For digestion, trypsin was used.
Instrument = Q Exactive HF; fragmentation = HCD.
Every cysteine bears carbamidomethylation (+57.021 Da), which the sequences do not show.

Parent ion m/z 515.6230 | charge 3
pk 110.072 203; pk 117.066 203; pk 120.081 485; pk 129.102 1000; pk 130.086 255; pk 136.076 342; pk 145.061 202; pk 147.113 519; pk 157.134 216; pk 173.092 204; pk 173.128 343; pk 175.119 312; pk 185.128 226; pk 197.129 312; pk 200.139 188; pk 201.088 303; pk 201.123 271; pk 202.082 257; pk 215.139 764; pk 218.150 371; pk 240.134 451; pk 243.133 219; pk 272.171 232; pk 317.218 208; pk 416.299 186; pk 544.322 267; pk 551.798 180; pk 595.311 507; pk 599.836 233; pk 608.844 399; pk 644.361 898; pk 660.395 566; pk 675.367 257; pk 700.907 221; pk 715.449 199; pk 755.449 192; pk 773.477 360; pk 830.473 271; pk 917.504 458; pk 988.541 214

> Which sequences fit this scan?
GSLAEADKITLEVAK (prob. 99%)

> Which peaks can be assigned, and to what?
117.066 = a2; 129.102 = y1-18; 130.086 = y1-17; 145.061 = b2; 147.113 = y1; 157.134 = LA-28 internal; 173.092 = AE-28 internal; 185.128 = LA internal; 197.129 = IT-18 internal; 200.139 = y2-18; 201.088 = AE internal; 201.123 = y2-17; 215.139 = IT internal; 218.150 = y2; 240.134 = b3-18; 243.133 = LE internal; 317.218 = y3; 544.322 = y10^2; 599.836 = y11-18^2; 608.844 = y11^2; 644.361 = y12^2; 660.395 = y6; 700.907 = y13^2; 773.477 = y7

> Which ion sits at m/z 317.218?
The peak at m/z 317.218 belongs to y3, i.e. the last 3 residues (VAK), charge 1+.

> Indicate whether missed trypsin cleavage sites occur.
1 (after K8).

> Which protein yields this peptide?
H(+)-transporting two-sector ATPase (pdam_00017959, A0A3M6UBB5, Pocillopora damicornis), residues 511 to 525; the same sequence is also encoded elsewhere (other genes: 1).

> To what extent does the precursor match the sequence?
Error in ppm: +0.9 (calculated m/z 515.6225).